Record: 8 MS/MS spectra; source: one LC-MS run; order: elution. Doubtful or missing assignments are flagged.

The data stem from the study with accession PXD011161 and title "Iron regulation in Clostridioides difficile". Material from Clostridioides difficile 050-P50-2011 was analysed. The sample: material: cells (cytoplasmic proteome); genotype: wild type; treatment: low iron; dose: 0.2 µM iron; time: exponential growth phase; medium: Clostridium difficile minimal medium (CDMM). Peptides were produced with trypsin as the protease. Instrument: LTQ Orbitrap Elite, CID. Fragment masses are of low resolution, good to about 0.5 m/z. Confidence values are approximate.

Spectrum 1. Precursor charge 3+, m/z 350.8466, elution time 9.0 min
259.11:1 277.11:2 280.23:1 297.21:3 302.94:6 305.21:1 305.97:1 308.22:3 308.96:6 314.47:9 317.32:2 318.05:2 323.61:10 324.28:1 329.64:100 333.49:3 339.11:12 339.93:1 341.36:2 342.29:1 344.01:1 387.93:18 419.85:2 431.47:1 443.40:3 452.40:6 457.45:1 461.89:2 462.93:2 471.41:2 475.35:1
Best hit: M[+15.9949]EANNSIKK - fairly high
Chemical formula: C42H75N13O16S | Order taken from the database: M1-K9
Marked peaks: {"387.93": "y_3 or y_7++"}

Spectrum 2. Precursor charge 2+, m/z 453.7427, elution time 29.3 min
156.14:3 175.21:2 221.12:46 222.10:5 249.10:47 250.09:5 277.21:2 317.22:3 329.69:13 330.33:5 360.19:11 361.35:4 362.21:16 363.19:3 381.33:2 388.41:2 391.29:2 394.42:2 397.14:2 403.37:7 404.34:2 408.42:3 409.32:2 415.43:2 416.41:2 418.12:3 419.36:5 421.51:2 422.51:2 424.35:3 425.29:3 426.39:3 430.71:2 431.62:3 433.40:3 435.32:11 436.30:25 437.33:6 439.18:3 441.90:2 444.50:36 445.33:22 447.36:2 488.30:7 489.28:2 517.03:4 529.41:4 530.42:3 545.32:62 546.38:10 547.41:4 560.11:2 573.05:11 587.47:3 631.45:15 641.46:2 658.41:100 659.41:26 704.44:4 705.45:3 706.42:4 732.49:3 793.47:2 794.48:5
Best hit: TFLGQGQR - high
Chemical formula: C39H63N13O12 | Order taken from the database: T1-F2, G6-Q7
Marked peaks: {"175.21": "y_1", "221.12": "a_2", "249.10": "b_2", "329.69": "y_6++", "360.19": "y_3", "361.35": "y_3 isotope", "362.21": "b_3", "363.19": "b_3 isotope", "391.29": "a_4", "419.36": "b_4", "444.50": "p-H2O++", "488.30": "y_4", "489.28": "y_4 isotope", "529.41": "b_5-H2O", "545.32": "y_5", "546.38": "y_5 isotope", "658.41": "y_6", "659.41": "y_6 isotope", "704.44": "a_7", "732.49": "b_7"}

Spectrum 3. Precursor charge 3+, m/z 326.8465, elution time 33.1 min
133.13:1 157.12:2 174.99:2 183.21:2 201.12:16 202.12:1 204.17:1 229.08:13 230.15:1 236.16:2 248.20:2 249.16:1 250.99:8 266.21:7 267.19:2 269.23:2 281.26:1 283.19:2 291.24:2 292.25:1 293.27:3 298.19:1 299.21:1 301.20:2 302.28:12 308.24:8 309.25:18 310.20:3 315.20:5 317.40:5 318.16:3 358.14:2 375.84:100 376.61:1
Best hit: DLFEQAKK - low
Marked peaks: {"201.12": "a_2", "229.08": "b_2", "302.28": "y_5++", "358.14": "b_3-H2O", "375.84": "y_6++"}

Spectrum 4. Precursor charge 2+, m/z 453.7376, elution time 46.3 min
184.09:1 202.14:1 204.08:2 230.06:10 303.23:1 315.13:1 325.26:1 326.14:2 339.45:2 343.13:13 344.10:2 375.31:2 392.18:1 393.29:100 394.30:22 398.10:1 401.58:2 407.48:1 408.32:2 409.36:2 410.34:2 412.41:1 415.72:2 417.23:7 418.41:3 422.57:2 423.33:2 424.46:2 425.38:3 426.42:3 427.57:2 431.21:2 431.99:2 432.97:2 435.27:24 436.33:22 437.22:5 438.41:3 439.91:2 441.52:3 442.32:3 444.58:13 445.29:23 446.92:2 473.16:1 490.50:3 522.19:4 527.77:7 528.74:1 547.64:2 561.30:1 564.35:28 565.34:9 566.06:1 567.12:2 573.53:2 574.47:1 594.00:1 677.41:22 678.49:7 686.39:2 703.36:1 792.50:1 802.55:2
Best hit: NDLFNVGK - high
Chemical formula: C40H63N11O13 | Source protein: PilT/Pin/TRAM domain-containing protein (NCTC13307_05059, A0A381KQ75) | Species: Clostridioides difficile | Order taken from the database: N1-D2, N5-K8
Marked peaks: {"230.06": "b_2", "343.13": "b_3", "417.23": "y_4", "418.41": "y_4 isotope", "444.58": "p-H2O++", "564.35": "y_5", "565.34": "y_5 isotope", "677.41": "y_6", "678.49": "y_6 isotope", "686.39": "b_6-NH3"}

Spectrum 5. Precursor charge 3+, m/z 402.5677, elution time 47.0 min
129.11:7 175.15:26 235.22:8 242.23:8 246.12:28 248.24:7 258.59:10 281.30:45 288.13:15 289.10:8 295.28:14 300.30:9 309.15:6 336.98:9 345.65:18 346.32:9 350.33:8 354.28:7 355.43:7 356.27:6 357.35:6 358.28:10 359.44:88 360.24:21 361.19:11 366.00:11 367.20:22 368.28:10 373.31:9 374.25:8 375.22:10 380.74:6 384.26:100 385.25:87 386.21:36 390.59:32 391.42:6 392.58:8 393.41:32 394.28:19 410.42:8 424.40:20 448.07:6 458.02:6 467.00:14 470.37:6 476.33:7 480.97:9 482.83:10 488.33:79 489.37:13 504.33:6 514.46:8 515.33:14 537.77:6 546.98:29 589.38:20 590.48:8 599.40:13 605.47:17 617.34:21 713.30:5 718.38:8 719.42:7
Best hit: IKAYIEELAR - high
Chemical formula: C55H92N14O16 | Source protein: Fibronectin type III domain protein (NCTC13307_04848, A0A381KP94) | Species: Clostridioides difficile | Order taken from the database: A3-Y4
Marked peaks: {"175.15": "y_1", "242.23": "b_2", "246.12": "y_2", "295.28": "b_5++ or b_3-H2O", "309.15": "y_5++", "359.44": "y_3 or b_6++", "366.00": "y_6++", "424.40": "b_7++", "470.37": "y_4-H2O", "476.33": "b_4", "480.97": "b_8++", "482.83": "y_8++", "488.33": "y_4", "489.37": "y_4 isotope", "546.98": "y_9++", "589.38": "b_5", "590.48": "b_5 isotope", "617.34": "y_5", "718.38": "b_6"}

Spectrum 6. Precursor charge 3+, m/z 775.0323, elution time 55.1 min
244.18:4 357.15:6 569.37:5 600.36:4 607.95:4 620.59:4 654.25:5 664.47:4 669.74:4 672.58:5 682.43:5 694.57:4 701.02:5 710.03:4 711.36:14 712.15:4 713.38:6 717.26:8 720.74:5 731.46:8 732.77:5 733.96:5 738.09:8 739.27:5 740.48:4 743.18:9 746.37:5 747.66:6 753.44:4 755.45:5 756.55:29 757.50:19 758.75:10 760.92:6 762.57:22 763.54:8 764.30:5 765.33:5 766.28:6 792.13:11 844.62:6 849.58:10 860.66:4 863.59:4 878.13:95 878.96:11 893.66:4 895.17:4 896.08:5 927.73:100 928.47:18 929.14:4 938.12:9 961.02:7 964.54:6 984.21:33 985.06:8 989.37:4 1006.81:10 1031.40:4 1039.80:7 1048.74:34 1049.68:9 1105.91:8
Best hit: INEIVGDANYDLTAYNHEGSK - fairly high
Chemical formula: C100H151N27O37 | Order taken from the database: I1-N2, N9-K21
Marked peaks: {"357.15": "b_3", "569.37": "b_5", "756.55": "y_13++", "792.13": "y_14++", "849.58": "y_15++", "878.13": "y_16++", "927.73": "y_17++", "984.21": "y_18++", "1048.74": "y_19++"}

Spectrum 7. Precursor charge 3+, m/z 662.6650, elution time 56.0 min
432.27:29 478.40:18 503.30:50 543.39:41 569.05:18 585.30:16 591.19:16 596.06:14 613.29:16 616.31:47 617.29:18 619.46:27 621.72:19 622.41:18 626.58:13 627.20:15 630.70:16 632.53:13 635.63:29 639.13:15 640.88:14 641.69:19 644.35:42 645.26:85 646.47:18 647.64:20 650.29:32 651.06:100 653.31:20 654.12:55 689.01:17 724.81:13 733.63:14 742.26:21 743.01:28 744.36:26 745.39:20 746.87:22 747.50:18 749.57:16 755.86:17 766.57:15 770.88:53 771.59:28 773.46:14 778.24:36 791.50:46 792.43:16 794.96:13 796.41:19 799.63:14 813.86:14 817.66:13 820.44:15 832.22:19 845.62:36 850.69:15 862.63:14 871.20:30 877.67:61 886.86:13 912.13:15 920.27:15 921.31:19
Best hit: ITNFDASTYQTQIAGEVK - high
Chemical formula: C87H136N22O31 | Order taken from the database: I1-F4, A6-S7, Y9-Q10, G15-E16, V17-K18
Marked peaks: {"432.27": "y_4", "503.30": "y_5", "569.05": "y_10++", "591.19": "b_5", "616.31": "y_6", "617.29": "y_6 isotope", "619.46": "y_11++", "644.35": "b_6-H2O", "744.36": "y_7", "755.86": "y_14++", "778.24": "b_14++", "845.62": "y_8", "871.20": "b_16++"}

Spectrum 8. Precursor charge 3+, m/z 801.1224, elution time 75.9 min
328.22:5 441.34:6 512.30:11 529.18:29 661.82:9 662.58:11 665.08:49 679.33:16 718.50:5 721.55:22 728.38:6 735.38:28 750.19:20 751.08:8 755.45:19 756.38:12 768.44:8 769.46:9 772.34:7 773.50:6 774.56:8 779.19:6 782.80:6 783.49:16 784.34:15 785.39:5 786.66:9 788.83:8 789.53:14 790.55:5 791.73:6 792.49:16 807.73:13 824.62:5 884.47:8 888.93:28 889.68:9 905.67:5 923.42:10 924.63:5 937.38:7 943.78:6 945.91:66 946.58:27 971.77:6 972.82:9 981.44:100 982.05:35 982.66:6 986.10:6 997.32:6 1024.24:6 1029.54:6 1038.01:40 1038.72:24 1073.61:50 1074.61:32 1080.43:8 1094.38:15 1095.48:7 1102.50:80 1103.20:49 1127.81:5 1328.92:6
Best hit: VVELANYNGIPHLLIPVVTDPK - high
Chemical formula: C112H181N27O31 | Order taken from the database: P11-I15, P16-V18, T19-K22
Marked peaks: {"328.22": "b_3", "441.34": "b_4", "512.30": "b_5", "665.08": "y_12++", "721.55": "y_13++", "735.38": "y_20+++", "750.19": "y_14++", "755.45": "y_7", "756.38": "y_7 isotope", "772.34": "b_7-NH3", "789.53": "b_7", "790.55": "b_7 isotope", "888.93": "y_16++", "945.91": "y_17++", "971.77": "b_18++", "981.44": "y_9 or y_18++", "1038.01": "y_19++", "1073.61": "b_10", "1074.61": "b_10 isotope", "1102.50": "y_20++", "1328.92": "y_12"}